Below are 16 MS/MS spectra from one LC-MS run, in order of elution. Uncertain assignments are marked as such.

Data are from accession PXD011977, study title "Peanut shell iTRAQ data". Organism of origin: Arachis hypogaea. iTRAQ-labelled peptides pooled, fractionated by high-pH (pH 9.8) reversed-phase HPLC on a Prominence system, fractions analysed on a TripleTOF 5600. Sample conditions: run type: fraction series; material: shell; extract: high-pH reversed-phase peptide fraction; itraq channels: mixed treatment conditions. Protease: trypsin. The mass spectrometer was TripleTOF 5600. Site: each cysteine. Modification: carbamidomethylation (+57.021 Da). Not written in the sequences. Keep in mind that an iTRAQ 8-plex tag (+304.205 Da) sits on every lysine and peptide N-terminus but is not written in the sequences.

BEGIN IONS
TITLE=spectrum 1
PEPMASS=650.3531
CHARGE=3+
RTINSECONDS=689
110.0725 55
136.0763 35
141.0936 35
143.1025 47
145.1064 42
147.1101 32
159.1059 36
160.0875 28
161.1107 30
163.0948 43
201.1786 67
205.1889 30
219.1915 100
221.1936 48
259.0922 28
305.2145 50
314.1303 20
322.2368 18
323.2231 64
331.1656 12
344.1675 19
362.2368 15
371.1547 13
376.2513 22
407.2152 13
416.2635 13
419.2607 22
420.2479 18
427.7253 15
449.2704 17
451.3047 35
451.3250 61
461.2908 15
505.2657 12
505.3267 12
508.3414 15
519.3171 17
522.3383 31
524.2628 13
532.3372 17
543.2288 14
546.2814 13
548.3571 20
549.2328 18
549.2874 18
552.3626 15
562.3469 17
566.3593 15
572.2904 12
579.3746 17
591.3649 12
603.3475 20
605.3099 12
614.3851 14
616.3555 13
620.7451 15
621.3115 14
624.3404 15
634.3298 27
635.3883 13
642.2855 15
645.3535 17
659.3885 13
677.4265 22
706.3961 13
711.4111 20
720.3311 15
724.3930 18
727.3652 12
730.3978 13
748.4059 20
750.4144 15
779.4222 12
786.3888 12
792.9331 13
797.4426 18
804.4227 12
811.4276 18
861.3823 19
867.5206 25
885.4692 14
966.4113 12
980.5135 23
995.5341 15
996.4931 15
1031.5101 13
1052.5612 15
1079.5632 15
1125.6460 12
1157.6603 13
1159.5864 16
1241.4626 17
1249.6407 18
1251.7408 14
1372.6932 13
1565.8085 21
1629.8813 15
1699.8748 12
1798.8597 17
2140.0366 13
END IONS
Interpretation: unknown

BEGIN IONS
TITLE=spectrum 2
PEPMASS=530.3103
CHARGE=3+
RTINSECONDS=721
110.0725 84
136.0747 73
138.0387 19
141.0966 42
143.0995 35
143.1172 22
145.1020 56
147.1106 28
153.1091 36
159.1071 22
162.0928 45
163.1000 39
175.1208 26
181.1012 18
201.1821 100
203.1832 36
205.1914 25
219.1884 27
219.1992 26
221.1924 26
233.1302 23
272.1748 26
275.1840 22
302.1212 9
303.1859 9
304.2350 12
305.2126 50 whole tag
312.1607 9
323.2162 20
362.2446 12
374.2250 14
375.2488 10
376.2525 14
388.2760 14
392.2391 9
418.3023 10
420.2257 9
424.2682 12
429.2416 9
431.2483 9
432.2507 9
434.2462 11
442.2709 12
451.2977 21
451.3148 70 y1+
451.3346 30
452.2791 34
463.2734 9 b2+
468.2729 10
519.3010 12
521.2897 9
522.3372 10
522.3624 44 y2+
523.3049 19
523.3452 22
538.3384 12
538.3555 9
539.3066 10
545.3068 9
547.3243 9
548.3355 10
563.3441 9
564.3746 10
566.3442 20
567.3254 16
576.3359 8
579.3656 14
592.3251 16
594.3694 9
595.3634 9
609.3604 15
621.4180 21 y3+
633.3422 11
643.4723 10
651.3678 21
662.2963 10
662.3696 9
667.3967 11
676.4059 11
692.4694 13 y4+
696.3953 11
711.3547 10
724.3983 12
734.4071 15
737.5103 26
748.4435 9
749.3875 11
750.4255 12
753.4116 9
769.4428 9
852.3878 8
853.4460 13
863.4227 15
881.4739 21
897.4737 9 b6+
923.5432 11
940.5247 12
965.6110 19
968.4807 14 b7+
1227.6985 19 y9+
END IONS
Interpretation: GTTDAFAVAK 40%; anything else 60%

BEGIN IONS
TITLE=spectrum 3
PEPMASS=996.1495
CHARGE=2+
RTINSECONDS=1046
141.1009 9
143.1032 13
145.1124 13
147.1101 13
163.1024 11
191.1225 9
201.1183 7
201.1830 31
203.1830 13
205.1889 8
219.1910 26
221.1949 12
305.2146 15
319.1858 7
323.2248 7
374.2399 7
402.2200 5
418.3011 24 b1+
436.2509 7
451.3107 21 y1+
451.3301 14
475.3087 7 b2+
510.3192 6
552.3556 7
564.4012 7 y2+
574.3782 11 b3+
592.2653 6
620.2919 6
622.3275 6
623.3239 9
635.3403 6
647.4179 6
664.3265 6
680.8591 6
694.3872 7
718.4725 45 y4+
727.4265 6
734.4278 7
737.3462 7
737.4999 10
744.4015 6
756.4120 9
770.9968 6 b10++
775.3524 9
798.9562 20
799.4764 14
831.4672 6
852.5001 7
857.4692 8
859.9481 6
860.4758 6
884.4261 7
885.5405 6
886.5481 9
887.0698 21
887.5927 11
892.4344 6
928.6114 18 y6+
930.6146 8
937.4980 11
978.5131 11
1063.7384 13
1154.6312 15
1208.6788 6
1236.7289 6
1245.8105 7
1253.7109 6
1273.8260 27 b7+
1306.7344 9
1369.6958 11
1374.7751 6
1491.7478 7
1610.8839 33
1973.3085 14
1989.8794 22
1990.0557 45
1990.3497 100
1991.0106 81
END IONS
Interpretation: LGVGKPIPGIK 55%; anything else 45%

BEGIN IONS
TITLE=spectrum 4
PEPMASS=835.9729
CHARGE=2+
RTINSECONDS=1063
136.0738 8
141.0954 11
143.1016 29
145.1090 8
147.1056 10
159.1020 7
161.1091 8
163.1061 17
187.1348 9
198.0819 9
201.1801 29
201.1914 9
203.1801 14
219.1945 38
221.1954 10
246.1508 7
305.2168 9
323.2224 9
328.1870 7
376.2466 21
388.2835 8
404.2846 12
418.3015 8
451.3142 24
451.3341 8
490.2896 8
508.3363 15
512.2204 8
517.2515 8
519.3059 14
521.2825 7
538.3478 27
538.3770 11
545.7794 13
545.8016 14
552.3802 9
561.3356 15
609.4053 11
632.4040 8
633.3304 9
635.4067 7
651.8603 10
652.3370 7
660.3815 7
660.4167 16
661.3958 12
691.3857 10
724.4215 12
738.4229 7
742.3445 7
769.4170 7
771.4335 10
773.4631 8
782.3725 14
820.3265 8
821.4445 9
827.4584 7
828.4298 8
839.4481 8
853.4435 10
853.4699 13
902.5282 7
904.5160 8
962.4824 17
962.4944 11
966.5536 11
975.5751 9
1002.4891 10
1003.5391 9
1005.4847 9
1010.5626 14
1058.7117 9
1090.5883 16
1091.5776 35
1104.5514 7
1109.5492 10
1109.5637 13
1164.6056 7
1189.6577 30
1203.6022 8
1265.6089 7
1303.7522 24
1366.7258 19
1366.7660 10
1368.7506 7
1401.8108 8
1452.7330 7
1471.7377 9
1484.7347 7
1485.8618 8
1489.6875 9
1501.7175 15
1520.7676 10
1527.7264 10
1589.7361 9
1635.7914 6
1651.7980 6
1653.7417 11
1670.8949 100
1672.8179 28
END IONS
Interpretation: unknown

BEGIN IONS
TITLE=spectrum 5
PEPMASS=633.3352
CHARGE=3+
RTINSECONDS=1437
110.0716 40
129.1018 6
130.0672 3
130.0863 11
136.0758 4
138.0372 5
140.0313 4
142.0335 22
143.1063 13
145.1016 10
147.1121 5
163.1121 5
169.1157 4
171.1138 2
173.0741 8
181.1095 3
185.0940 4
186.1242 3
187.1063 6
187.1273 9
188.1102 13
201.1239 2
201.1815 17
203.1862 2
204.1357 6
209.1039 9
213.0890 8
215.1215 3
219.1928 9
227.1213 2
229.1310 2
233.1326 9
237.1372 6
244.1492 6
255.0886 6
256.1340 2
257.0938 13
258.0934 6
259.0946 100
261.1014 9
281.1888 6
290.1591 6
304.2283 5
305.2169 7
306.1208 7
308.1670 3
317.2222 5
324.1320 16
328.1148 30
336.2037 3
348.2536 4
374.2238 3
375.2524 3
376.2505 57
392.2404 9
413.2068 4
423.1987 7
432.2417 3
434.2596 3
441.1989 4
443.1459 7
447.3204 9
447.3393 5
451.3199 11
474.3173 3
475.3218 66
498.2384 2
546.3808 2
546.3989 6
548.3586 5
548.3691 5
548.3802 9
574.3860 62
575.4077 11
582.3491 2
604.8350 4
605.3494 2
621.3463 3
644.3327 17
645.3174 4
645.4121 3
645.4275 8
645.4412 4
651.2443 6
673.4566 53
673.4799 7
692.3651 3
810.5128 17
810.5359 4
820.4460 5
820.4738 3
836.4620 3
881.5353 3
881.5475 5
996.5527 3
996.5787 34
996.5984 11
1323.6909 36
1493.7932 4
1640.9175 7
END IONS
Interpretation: not identified

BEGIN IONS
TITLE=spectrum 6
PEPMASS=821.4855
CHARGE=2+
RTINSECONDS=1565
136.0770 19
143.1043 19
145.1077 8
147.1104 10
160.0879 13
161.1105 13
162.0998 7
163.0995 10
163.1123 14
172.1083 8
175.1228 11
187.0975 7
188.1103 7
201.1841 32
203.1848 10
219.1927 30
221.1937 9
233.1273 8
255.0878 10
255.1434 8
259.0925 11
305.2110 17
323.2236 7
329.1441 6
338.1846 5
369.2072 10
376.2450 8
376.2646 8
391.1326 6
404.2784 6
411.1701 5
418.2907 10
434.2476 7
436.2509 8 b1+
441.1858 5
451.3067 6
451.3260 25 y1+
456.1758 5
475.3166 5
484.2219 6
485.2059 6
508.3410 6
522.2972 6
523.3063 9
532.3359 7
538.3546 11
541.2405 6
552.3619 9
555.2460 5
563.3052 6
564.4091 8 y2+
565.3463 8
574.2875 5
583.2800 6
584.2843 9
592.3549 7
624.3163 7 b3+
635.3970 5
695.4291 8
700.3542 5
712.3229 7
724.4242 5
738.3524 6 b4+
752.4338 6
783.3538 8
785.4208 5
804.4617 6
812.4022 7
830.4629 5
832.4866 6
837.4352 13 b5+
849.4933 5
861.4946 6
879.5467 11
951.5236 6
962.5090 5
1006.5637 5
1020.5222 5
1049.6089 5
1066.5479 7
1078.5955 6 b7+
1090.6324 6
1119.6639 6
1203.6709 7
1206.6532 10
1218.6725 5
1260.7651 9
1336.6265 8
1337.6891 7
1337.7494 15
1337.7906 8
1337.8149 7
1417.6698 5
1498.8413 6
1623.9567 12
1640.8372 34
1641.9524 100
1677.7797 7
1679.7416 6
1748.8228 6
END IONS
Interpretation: MGMNVIQLK 75%; anything else 25%

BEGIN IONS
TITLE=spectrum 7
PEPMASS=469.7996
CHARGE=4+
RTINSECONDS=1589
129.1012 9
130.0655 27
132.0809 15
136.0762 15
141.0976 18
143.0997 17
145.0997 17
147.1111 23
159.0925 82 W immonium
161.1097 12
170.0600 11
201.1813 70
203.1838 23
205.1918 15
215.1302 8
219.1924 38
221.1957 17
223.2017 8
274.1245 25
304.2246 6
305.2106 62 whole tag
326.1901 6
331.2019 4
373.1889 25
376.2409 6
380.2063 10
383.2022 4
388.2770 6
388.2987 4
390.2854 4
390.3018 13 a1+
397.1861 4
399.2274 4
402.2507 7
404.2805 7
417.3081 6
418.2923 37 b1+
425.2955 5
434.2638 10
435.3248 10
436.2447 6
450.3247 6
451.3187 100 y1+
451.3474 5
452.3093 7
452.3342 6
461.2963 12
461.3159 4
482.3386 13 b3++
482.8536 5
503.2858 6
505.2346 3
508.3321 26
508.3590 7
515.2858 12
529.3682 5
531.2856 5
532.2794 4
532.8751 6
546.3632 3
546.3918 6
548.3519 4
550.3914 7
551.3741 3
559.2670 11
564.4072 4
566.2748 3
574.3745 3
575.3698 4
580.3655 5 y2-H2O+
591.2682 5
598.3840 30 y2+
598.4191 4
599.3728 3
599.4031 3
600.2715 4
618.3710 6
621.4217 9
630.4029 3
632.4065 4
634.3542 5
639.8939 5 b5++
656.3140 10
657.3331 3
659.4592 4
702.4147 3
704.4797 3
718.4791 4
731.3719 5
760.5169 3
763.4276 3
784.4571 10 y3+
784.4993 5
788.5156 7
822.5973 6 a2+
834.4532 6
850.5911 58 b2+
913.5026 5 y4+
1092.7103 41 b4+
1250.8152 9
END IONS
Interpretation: IKIEWFK 90%

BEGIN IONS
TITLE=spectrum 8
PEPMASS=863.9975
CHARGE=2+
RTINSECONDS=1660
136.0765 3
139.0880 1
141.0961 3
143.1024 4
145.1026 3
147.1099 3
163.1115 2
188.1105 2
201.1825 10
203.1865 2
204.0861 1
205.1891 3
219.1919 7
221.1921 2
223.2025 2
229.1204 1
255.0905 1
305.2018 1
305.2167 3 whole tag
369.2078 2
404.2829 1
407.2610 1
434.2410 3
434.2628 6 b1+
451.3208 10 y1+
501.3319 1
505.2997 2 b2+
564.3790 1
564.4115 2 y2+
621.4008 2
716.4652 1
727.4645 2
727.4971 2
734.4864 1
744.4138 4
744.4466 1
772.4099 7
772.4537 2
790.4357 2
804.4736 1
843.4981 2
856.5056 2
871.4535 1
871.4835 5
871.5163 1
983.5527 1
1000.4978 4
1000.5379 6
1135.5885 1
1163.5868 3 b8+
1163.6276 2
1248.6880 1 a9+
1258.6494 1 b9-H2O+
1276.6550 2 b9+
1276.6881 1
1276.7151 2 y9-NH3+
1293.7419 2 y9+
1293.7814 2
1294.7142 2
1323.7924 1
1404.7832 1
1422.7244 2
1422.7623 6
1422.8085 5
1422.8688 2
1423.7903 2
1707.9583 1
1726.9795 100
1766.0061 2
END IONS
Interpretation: EASQNIESLK 35%; anything else 65%

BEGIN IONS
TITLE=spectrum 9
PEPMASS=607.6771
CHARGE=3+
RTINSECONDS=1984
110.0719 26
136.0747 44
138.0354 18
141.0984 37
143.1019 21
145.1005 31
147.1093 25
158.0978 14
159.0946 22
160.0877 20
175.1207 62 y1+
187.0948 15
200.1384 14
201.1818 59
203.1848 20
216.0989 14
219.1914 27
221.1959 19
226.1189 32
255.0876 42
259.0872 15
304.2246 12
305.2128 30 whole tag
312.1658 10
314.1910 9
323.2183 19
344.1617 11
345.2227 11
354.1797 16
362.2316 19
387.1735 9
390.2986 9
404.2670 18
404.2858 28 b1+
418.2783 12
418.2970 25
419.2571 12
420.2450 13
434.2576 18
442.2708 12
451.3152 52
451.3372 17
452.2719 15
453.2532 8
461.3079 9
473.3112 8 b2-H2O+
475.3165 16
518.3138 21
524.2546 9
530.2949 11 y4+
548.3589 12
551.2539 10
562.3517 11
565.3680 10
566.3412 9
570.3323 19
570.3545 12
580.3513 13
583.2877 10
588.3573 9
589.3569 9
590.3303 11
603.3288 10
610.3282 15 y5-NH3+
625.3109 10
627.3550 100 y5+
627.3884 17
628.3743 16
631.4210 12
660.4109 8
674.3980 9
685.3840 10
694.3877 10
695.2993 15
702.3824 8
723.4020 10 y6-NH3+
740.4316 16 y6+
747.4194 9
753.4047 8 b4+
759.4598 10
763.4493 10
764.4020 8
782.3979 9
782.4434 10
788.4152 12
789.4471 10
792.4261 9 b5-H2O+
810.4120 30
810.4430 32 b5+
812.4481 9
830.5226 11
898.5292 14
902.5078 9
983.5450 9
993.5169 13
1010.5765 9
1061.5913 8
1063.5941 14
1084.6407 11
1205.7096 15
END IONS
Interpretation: VSDFGLSALPQQVR 70%; anything else 30%

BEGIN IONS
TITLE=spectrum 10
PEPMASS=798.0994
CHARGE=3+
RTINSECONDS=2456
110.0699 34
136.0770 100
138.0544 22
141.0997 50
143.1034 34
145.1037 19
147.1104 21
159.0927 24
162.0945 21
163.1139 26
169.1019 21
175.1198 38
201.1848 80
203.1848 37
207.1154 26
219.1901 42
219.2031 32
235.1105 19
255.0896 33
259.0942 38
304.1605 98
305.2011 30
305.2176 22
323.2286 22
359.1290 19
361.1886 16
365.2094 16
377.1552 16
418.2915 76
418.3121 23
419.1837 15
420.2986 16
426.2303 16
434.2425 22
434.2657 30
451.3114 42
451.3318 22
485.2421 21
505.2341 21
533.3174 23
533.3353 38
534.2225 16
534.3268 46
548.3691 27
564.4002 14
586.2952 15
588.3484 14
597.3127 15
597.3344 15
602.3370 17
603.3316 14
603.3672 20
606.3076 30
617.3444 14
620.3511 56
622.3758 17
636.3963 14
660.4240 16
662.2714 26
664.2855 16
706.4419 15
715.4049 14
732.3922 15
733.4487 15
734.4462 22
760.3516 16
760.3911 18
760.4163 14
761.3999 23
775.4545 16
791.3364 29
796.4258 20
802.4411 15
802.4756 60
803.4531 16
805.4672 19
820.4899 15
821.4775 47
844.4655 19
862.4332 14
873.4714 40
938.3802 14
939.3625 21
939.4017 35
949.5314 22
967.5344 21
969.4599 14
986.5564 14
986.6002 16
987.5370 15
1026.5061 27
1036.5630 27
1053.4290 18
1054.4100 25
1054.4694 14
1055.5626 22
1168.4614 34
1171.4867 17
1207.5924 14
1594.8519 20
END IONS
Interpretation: unidentified

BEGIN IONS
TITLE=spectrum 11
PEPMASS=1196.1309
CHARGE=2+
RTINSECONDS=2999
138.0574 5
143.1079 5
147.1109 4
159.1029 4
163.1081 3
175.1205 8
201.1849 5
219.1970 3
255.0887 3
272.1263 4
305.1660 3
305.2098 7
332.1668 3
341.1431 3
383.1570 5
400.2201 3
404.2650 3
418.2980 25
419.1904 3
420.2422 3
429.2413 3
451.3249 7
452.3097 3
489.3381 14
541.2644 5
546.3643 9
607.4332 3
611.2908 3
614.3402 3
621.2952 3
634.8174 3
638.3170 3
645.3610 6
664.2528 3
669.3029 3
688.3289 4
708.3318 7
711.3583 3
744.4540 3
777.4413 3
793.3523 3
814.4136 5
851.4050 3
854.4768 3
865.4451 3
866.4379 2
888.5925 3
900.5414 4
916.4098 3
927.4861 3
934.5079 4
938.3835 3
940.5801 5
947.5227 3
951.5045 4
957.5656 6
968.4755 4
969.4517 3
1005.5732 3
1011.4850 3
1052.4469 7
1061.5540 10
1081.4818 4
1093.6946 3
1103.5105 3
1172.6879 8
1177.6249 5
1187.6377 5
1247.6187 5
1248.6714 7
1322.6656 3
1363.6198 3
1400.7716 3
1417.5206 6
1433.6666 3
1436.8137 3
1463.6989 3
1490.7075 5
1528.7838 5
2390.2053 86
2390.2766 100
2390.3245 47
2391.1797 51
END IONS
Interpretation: not identified

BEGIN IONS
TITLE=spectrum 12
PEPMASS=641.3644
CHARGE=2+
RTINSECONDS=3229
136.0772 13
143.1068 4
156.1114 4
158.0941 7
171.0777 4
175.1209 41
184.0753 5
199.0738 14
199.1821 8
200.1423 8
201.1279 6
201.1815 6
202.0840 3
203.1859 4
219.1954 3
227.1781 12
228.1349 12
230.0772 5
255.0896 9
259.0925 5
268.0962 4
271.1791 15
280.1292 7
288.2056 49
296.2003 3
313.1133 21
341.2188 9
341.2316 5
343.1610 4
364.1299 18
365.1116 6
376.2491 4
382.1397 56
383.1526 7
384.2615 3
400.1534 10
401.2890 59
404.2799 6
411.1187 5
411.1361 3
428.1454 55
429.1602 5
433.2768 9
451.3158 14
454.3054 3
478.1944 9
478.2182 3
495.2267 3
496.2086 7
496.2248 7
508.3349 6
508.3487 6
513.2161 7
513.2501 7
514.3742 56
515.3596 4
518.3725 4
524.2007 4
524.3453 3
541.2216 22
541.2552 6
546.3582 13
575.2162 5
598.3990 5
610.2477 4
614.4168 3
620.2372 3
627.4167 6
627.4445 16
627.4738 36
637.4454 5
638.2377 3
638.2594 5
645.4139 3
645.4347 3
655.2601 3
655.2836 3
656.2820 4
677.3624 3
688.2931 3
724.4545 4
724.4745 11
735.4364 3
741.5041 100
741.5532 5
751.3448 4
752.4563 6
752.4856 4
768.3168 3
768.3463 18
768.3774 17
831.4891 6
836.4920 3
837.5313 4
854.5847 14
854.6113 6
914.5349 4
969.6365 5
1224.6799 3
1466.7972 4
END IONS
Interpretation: unknown

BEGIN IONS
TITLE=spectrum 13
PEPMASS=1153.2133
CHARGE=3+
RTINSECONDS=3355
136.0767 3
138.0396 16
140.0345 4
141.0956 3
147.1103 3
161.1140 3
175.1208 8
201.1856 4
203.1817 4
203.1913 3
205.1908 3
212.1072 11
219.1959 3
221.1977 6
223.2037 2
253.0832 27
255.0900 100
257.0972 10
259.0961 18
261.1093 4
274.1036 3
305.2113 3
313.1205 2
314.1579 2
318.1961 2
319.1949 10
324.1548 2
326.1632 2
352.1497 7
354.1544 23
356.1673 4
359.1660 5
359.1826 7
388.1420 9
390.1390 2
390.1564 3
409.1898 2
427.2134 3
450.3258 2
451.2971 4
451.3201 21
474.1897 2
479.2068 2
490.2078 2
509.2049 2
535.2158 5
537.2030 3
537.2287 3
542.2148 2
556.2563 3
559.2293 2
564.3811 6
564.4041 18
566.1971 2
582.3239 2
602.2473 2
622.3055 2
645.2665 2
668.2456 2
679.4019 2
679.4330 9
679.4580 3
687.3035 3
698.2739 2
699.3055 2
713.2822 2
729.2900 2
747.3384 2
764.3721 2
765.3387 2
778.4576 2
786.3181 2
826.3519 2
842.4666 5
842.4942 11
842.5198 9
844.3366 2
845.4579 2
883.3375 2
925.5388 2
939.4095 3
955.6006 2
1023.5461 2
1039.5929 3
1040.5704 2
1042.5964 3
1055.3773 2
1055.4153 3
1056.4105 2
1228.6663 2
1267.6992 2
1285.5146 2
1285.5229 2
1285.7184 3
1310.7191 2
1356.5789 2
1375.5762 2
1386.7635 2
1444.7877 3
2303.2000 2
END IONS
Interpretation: no confident match

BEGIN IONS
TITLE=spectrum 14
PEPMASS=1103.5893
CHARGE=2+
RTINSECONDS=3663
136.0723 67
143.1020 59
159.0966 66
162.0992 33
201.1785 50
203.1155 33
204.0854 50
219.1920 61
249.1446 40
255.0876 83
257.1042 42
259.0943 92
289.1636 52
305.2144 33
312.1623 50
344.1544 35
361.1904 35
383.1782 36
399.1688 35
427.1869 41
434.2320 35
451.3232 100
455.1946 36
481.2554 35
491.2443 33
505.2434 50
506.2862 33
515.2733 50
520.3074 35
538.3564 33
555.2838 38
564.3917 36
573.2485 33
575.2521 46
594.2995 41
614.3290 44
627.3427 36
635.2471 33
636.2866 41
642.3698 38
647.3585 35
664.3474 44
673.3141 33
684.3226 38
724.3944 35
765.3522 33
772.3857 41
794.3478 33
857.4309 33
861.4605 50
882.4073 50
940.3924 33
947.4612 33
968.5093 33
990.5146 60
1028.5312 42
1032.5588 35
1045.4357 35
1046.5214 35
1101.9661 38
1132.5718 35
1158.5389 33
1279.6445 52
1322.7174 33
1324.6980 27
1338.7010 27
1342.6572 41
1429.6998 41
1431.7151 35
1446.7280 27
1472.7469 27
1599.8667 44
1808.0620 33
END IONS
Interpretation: no reliable match

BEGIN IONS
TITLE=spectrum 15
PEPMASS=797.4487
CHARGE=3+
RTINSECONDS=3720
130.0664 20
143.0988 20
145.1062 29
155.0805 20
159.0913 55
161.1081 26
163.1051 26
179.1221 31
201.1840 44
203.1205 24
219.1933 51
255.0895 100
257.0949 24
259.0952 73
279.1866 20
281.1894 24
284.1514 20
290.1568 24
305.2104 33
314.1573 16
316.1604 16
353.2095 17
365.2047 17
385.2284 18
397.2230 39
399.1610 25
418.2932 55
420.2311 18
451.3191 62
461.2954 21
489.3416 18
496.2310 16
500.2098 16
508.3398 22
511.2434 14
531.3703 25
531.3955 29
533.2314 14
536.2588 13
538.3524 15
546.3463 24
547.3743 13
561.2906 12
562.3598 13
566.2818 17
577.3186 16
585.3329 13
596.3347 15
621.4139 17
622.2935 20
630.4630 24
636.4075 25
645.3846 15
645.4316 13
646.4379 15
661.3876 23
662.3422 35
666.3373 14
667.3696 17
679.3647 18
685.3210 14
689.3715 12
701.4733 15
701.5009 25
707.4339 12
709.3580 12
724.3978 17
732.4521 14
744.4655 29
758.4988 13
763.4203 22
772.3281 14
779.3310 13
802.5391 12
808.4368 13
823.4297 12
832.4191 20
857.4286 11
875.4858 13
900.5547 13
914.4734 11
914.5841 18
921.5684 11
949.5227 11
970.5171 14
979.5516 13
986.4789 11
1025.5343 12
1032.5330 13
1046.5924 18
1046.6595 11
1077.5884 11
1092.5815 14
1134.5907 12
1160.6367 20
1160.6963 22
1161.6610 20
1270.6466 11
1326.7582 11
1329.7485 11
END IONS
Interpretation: no peptide assigned

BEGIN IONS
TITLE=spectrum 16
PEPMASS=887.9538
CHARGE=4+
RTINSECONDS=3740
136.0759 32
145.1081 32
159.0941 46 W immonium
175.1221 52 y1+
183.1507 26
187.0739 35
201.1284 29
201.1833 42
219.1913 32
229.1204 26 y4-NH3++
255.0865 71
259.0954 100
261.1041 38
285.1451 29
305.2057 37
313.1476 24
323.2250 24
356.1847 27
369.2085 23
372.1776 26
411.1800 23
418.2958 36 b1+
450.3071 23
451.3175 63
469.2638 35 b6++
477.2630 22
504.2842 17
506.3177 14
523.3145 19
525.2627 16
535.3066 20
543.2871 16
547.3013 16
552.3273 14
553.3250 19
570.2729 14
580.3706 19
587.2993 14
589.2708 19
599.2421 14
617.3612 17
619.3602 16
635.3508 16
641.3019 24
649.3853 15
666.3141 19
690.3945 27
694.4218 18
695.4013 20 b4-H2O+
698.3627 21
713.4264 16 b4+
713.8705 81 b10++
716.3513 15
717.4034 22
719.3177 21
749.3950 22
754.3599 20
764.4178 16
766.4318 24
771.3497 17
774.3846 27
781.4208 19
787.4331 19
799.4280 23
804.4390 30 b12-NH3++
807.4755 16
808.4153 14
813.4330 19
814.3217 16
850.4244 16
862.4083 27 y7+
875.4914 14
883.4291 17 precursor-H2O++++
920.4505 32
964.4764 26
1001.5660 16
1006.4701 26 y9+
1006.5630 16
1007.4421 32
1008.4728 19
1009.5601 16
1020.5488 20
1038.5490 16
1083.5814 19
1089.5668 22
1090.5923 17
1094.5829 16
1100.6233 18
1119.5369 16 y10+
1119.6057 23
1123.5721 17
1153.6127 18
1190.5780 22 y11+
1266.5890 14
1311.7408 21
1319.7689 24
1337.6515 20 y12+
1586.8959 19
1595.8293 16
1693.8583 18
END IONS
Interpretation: LTGHSHFVQDVVLSSDGQFALSGSWDGELR 90%